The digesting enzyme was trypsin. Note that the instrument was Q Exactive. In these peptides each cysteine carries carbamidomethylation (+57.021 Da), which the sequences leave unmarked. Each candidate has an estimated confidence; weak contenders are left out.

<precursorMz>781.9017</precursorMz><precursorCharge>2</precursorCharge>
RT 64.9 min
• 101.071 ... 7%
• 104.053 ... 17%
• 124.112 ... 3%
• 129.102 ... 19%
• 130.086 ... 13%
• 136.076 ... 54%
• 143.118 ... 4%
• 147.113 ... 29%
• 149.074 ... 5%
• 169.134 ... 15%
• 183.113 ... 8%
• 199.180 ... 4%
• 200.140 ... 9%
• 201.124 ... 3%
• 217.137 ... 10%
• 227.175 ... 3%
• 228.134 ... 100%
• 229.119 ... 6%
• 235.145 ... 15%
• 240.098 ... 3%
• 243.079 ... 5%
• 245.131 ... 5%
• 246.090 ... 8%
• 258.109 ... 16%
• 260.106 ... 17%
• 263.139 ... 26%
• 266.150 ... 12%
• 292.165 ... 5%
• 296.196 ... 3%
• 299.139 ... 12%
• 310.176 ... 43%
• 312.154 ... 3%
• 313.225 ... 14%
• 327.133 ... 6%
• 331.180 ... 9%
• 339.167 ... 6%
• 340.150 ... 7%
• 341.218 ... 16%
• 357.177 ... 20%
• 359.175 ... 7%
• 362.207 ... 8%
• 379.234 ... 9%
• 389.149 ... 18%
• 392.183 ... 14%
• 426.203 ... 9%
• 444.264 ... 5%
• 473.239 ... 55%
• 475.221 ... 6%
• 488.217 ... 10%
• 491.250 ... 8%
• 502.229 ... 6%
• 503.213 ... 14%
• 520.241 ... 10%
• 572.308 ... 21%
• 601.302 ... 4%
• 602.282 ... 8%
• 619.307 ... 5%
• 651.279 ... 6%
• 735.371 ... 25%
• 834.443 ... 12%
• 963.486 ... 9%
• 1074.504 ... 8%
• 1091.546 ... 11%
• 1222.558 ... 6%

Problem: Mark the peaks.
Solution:
m/z 147.113: y1
m/z 310.176: y2
m/z 473.239: y3
m/z 572.308: y4
m/z 735.371: y5
m/z 834.443: y6
m/z 963.486: y7
m/z 1091.546: y8
m/z 228.134: b3
m/z 341.218: b4
m/z 129.102: y1-H2O
m/z 130.086: y1-NH3
m/z 292.165: y2-H2O
m/z 1074.504: y8-NH3
m/z 200.140: a3
m/z 313.225: a4
m/z 199.180: internal-LL-CO
m/z 201.124: internal-EV-CO
m/z 217.137: internal-LM-CO
m/z 227.175: internal-LL
m/z 229.119: internal-EV
m/z 235.145: internal-VY-CO
m/z 240.098: internal-QE-H2O
m/z 245.131: internal-LM
m/z 258.109: internal-QE
m/z 260.106: internal-MQ
m/z 263.139: internal-VY
m/z 299.139: internal-YY-CO
m/z 327.133: internal-YY
m/z 339.167: internal-QEV-H2O
m/z 357.177: internal-QEV
m/z 362.207: internal-VYV
m/z 389.149: internal-MQE
m/z 392.183: internal-EVY
m/z 426.203: internal-YVY
m/z 488.217: internal-MQEV
m/z 491.250: internal-EVYV
m/z 520.241: internal-QEVY
m/z 101.071: imm Q
m/z 104.053: imm M
m/z 136.076: imm Y

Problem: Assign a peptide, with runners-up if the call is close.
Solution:
1. GGLLMQEVYVYYK [0.99]

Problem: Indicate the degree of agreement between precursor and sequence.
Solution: The calculated m/z comes out at 781.8998, for an error of +2.4 ppm.

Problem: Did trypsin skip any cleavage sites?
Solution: Missed cleavages: none.

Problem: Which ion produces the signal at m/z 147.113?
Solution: m/z 147.113 is assigned as y1, that is, the last residue (K), charge 1+.